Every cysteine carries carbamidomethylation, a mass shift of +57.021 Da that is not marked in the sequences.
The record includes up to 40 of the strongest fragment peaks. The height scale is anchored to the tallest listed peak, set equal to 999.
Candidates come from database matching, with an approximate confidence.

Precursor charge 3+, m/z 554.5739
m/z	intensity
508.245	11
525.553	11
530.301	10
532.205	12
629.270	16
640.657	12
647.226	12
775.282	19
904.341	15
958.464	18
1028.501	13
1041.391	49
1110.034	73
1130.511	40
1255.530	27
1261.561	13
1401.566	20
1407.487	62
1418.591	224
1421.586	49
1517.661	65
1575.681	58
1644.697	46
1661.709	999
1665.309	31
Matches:
* SGVYK(hib)HEAGDMMGGH 90%
Modified residues: hydroxyisobutyrylation on K5
Calculated monoisotopic mass: 1660.6974 Da
Share of listed intensity explained: 80%
Bond coverage: 10 of 14
Protein: Cathepsin B (Ctsb, P10605)
Organism: Mus musculus
Termini: one end was not made by the enzyme
Order not shown by the fragments: S1-G2, M12-H15
Annotated peaks:
508.245	11	b9(2+)
525.553	11	none
530.301	10	none
532.205	12	y5
629.270	16	none
640.657	12	none
647.226	12	y6
775.282	19	y8
904.341	15	y9
958.464	18	b8
1028.501	13	none
1041.391	49	y10
1110.034	73	none
1130.511	40	b10
1255.530	27	y11
1261.561	13	b11
1401.566	20	y12-NH3
1407.487	62	none
1418.591	224	y12
1421.586	49	none
1517.661	65	y13
1575.681	58	none
1644.697	46	none
1661.709	999	parent
1665.309	31	none

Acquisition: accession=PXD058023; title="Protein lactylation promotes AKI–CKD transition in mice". The sample material stems from Mus musculus. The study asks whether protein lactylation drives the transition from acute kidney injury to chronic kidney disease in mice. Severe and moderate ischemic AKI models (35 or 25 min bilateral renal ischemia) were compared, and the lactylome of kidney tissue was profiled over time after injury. Sample details: material: kidney. Protein digestion was performed with trypsin. Tandem mass spectra were obtained on timsTOF Pro. Charge deconvolution was applied to those fragments whose charge was readable.